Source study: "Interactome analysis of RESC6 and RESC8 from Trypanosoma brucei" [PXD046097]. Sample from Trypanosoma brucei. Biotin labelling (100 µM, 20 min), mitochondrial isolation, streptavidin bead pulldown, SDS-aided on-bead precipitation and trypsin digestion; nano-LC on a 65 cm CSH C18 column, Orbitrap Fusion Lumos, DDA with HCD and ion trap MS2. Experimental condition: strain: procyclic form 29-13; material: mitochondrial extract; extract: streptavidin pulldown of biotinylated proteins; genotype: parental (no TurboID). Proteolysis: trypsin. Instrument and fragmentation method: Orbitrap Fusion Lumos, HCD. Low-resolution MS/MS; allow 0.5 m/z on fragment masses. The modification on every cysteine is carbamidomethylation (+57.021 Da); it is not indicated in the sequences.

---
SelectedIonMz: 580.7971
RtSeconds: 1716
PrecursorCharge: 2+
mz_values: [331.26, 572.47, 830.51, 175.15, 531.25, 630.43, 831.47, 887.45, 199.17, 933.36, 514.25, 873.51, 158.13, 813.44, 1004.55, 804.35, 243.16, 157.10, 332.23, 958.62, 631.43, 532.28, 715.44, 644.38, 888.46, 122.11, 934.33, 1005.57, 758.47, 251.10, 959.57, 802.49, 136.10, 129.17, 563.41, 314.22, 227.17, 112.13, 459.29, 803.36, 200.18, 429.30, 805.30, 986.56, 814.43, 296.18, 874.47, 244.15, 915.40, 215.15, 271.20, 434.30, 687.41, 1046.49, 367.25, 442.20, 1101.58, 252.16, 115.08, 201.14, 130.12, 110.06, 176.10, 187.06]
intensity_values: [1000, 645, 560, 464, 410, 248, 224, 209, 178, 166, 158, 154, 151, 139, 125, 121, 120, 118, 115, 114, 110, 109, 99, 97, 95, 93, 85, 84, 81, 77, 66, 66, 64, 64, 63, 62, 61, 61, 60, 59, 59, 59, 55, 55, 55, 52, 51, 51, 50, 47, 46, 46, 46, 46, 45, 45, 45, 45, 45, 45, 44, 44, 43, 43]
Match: RMAGDLADGVR (high)
PTMs: none; Chemical formula: C46H81N17O16S; Bonds covered: 8 of 10; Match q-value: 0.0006; Protein: Acetyl-CoA carboxylase, putative (Tb08.10K10.720, Q57YR7); Residues: 2073-2083; Organism: Trypanosoma brucei
Fragment ions: 129.17 a1, 157.10 y1-H2O, 158.13 y1-NH3, 175.15 y1, 271.20 b2-NH3, 314.22 y3-NH3, 331.26 y3 or a3, 429.30 y4-NH3, 514.25 b5-NH3, 531.25 b5, 532.28 b5 isotope, 630.43 y6, 631.43 y6 isotope, 644.38 b6, 687.41 a7, 715.44 b7, 813.44 b8-NH3, 814.43 b8-NH3 isotope, 830.51 b8, 831.47 b8 isotope, 873.51 y9, 874.47 y9 isotope, 887.45 b9, 888.46 b9 isotope, 1004.55 y10, 1005.57 y10 isotope